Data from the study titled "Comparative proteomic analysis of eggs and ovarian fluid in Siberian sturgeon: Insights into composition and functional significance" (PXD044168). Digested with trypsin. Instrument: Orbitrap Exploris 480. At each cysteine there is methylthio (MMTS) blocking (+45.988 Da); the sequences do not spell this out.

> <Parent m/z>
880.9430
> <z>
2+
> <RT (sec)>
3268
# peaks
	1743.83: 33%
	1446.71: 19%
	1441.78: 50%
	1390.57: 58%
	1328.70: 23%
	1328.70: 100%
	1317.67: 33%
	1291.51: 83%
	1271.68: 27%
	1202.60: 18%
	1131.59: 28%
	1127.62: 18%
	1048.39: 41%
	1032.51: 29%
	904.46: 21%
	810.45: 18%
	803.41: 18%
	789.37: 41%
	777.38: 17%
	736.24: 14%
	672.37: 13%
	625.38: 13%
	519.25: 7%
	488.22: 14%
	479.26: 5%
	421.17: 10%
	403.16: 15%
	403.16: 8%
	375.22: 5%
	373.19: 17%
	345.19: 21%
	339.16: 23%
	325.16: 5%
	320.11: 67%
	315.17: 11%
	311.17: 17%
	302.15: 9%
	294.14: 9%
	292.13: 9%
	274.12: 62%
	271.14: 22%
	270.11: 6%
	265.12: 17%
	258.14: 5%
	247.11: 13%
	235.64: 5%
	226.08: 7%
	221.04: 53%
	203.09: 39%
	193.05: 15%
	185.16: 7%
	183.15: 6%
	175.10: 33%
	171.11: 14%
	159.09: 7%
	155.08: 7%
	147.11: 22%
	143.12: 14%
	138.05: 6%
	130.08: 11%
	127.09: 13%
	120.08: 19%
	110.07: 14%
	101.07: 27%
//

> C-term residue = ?
Lysine (K)

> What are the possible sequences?
CAVIGGSGFLGQHLVEK
Confidence: 99%

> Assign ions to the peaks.
101.07 imm Q
110.07 imm H
120.08 imm F
130.08 y1-NH3
147.11 y1
193.05 a2
221.04 b2
258.14 y2-H2O
315.17 internal IGGS
320.11 b3
375.22 y3
625.38 y5
810.45 y7
1127.62 y10
1271.68 y12
1328.70 y13
1441.78 y14